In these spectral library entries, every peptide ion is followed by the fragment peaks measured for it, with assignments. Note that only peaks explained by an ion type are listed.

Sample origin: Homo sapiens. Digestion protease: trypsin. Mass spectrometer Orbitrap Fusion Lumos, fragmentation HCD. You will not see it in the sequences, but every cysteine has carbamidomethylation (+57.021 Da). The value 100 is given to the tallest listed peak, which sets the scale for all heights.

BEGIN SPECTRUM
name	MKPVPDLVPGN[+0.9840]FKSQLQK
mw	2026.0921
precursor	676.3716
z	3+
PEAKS
169.134 <23> [internal PV-CO]
197.129 <12> [internal PV]
213.087 <14> [internal PD]
254.150 <3> [internal VPG]
258.145 <3> [y2-NH3]
260.143 <10> [b2]
270.108 <6> [internal PGN[+0.9840]]
326.171 <46> [internal PDL]
409.208 <4> [internal PVPD]
425.240 <29> [internal VPDL]
439.238 <3> [b4-NH3]
439.759 <8> [y7++]
497.274 <3> [y8++]
522.292 <11> [internal PVPDL]
545.273 <3> [internal PGN[+0.9840]FK]
574.309 <31> [y10++]
603.347 <11> [y5]
621.361 <13> [internal PVPDLV]
623.844 <3> [y11++]
668.340 <5> [b6]
731.441 <6> [y6]
781.428 <9> [b7]
786.425 <26> [y14++]
786.927 <29> [y14++ 13C]
878.508 <17> [y7]
880.500 <7> [b8]
884.484 <8> [y16++]
884.986 <11> [y16++ 13C]
993.535 <9> [y8]
1050.556 <8> [y9]
1129.598 <5> [y10-H2O]
1130.593 <6> [y10-NH3]
1147.610 <100> [y10]
1246.676 <5> [y11]
1571.836 <6> [y14]
END SPECTRUM
ID confidence: 0.99